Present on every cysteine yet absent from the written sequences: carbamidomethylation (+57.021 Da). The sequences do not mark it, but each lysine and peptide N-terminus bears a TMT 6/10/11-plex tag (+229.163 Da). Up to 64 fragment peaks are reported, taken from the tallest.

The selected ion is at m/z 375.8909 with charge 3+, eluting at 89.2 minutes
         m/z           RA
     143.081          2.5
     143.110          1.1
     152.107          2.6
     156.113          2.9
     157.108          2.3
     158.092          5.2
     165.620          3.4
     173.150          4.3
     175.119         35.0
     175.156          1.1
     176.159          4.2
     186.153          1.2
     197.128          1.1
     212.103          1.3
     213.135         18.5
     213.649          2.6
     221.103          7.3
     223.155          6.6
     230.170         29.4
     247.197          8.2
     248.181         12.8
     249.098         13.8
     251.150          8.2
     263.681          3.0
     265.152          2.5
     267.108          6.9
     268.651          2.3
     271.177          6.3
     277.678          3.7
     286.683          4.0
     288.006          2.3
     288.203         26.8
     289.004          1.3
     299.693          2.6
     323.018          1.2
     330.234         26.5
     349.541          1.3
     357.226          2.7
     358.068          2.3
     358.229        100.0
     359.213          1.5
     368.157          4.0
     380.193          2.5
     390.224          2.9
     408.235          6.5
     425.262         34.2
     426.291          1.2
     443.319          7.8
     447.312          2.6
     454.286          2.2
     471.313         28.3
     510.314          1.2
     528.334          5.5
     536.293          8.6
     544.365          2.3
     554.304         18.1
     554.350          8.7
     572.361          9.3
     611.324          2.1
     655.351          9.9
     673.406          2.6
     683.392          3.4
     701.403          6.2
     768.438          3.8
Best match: QLTEHLR
P(correct): 99%
Calculated mass: 1124.6505 Da | Mass error: +0.3 ppm | Matched intensity: 82% | Cleavages seen: 6 of 6
Interpreted peaks:
157.11 → y1-H2O
158.09 → y1-NH3
175.12 → y1
213.14 → y3++
223.16 → int(HL-CO)
230.17 → tag ion
249.10 → int(EH-H2O)
251.15 → int(HL)
267.11 → int(EH)
268.65 → y4-H2O++
271.18 → y2-NH3
288.20 → y2
330.23 → a1
358.23 → b1
368.16 → int(TEH)
380.19 → int(EHL)
408.24 → y3-NH3
425.26 → y3
443.32 → a2
454.29 → b2-NH3
471.31 → b2
536.29 → y4-H2O
544.37 → a3
554.30 → y4
554.35 → b3-H2O
572.36 → b3
655.35 → y5
673.41 → a4
683.39 → b4-H2O
701.40 → b4
768.44 → y6

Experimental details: Taxon: Homo sapiens. The sample: material: lung tissue; clinical group: never-smoker lung adenocarcinoma without EGFR or ALK alteration; extract: tryptic peptides, high-pH reversed-phase fraction, global proteome; fraction: 15. Digested with trypsin. Setup: Q Exactive, HCD.